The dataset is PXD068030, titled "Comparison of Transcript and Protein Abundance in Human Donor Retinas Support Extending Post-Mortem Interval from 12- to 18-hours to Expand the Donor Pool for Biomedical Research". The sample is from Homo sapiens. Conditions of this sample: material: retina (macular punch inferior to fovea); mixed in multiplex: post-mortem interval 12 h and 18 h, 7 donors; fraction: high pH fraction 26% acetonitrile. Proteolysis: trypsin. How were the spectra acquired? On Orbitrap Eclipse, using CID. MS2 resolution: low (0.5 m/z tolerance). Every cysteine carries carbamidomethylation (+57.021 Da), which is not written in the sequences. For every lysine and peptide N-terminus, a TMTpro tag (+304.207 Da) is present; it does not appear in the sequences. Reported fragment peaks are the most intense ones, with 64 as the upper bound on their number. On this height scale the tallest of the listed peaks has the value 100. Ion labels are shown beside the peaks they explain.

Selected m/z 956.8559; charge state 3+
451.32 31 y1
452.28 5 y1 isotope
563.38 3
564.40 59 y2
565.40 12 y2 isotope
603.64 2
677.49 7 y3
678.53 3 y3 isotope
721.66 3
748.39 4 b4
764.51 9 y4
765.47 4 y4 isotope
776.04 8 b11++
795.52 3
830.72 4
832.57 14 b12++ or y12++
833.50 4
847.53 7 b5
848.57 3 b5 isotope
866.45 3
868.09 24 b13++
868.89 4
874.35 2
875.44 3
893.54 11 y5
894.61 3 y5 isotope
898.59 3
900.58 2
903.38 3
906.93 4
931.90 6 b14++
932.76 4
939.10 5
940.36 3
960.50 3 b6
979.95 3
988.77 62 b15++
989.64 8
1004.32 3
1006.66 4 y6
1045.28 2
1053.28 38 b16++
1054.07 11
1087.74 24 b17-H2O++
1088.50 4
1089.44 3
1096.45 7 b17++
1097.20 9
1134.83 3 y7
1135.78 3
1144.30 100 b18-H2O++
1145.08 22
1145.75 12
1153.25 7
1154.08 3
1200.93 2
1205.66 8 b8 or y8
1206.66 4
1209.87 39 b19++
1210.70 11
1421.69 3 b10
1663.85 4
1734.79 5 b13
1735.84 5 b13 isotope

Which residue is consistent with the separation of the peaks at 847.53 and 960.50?
Gap 112.97: leucine or isoleucine (L/I), residue mass 113.08.

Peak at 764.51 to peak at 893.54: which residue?
The gap amounts to 129.03; the matching residue is glutamate (E) at residue mass 129.04.

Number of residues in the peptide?
It has 20 residues.

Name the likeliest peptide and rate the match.
NEAEVINMSEELAQLESILK
Probability: 99%
Could also be: nothing close

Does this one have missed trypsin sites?
Zero.

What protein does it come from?
Protein furry homolog-like (FRYL, O94915), residues 2861 to 2880.

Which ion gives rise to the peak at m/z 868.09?
m/z 868.09 = b13++; the first 13 residues (NEAEVINMSEELA), charge 2+.

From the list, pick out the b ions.
b4, b5, b6, b10, b11, b13, b14, b15, b16, b17 and b19.